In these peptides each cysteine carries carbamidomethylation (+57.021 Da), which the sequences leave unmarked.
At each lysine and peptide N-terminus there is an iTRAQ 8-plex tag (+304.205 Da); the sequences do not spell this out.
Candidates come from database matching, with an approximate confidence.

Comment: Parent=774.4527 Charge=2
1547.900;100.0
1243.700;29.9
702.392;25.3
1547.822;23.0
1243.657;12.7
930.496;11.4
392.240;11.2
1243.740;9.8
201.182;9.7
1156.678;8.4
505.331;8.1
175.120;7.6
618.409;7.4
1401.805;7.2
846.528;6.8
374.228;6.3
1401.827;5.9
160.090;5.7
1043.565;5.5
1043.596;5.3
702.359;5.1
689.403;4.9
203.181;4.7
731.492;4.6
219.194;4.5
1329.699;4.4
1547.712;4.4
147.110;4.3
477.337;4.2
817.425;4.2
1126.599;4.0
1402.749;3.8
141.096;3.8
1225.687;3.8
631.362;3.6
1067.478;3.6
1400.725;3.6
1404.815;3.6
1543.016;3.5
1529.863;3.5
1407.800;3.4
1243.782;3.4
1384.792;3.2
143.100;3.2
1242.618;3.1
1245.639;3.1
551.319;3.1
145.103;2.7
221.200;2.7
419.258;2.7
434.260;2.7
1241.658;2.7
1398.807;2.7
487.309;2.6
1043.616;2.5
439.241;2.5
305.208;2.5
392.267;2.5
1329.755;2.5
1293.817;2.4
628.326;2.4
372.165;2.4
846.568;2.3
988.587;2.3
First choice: SLLLDAASGQLR
Confidence: 99%
Molecular formula: C60[13C]7H118N19[15N]O21 | Calculated mass: 1546.8986 Da | Mass error: -5.0 ppm | Share of listed intensity explained: 31% | Bond coverage: 8 of 11 | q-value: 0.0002 | From protein: Putative phospholipase B-like 2 (Plbd2, Q3TCN2) | Organism: Mus musculus
Marked peaks:
1243.700: b10-NH3
702.392: y7
930.496: y9
392.240: b1
1156.678: y11
505.331: b2
175.120: y1
618.409: b3
846.528: b5
1043.596: y10
731.492: b4
477.337: a2
817.425: y8
631.362: y6
487.309: b2-H2O
988.587: b7

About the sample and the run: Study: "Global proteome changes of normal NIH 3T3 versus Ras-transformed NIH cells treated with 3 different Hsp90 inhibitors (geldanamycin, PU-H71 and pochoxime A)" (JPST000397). Taxonomy: Mus musculus. Sample conditions: material: cultured fibroblast cells; time: 24 h treatment; medium: DMEM with 10% fetal bovine serum; mixed in run: normal NIH-3T3 and Ras-transformed NIH-3T3 cells treated with vehicle (DMSO), geldanamycin, PU-H71 or pochoxime A. Enzyme used for proteolysis: trypsin. The mass spectrometer used for acquisition was TripleTOF 5600.